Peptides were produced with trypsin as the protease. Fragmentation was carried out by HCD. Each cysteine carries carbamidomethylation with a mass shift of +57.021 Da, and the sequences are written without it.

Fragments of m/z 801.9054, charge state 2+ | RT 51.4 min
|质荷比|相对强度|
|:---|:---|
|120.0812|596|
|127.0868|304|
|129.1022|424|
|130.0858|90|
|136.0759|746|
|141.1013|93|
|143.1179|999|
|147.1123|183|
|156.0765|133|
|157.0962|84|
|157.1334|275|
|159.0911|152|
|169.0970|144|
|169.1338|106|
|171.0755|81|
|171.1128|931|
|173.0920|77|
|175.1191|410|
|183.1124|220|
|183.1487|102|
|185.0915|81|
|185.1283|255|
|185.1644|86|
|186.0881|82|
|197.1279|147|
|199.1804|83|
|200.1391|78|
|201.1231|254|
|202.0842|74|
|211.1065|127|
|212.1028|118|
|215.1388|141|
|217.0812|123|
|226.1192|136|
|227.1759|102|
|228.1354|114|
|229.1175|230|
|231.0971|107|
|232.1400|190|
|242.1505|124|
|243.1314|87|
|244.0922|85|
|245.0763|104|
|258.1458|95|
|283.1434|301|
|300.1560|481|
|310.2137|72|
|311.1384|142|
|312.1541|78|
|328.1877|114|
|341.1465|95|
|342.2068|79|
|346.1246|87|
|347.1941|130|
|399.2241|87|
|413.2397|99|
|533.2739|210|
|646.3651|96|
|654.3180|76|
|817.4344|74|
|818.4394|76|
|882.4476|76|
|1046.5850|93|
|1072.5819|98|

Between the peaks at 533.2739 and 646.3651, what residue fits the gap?
That is a gap of 113.0912, so it matches leucine or isoleucine (L/I) (residue mass 113.0841).

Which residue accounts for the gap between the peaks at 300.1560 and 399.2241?
Measured gap 99.0681 versus residue mass 99.0684: a match to valine (V).

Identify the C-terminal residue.
Residue: lysine (K).

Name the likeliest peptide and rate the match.
AVEVTDEVNLWAEK
Assignment confidence: high

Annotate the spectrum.
129.1022 = y1-H2O, 130.0858 = y1-NH3, 143.1179 = a2, 147.1123 = y1, 159.0911 = imm W, 171.1128 = b2, 258.1458 = y2-H2O, 300.1560 = b3, 328.1877 = internal-VEV, 346.1246 = internal-TDE, 347.1941 = y3, 399.2241 = b4, 533.2739 = y4, 646.3651 = y5

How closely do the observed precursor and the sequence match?
Calculation gives m/z 801.9041, hence an error of +1.6 ppm.

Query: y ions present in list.
y1, y3, y4 and y5.